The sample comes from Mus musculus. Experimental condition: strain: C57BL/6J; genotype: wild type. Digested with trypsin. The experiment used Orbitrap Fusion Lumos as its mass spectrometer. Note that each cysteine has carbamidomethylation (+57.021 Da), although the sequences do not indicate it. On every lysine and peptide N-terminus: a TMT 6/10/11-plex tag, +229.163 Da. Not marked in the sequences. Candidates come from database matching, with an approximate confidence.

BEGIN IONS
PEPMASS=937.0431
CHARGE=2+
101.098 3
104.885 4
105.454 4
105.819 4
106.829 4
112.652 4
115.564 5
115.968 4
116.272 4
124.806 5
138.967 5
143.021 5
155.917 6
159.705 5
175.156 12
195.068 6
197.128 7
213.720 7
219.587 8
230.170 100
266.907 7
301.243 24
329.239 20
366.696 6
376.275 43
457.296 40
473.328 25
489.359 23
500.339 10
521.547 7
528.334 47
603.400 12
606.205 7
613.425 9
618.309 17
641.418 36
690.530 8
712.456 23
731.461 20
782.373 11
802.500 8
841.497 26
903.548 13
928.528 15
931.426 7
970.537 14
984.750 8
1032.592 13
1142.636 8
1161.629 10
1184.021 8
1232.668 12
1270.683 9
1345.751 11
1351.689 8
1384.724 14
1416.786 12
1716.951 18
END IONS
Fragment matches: 376.275 y1 +K | 489.359 y2 +L | 603.400 y3 +N | 731.461 y4 +Q | 802.500 y5 +A | 903.548 y6 +T | 1032.592 y7 +E | 1161.629 y8 +E | 1232.668 y9 +A | 1345.751 y10 +L | 1416.786 y11 +A | 329.239 b1 +V | 457.296 b2 +Q | 528.334 b3 +A | 641.418 b4 +L | 712.456 b5 +A | 841.497 b6 +E | 970.537 b7 +E | 1270.683 b10 +TAQ | 1384.724 b11 +N | 301.243 a1 | 500.339 a3 | 613.425 a4 | 928.528 precursor-NH3++ | 230.170 tag ion
Peptide: VQALAEETAQNLK - 99%
PTMs: only the fixed ones; Formula: C76[13C]8H143N19[15N]2O26; Calculated monoisotopic mass: 1872.0722 Da; Mass error: -0.3 ppm; Bond coverage: 12 of 12; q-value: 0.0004; From protein: Exocyst complex component 8 (Exoc8, Q6PGF7); Organism: Mus musculus; Residues whose order the peaks leave open: none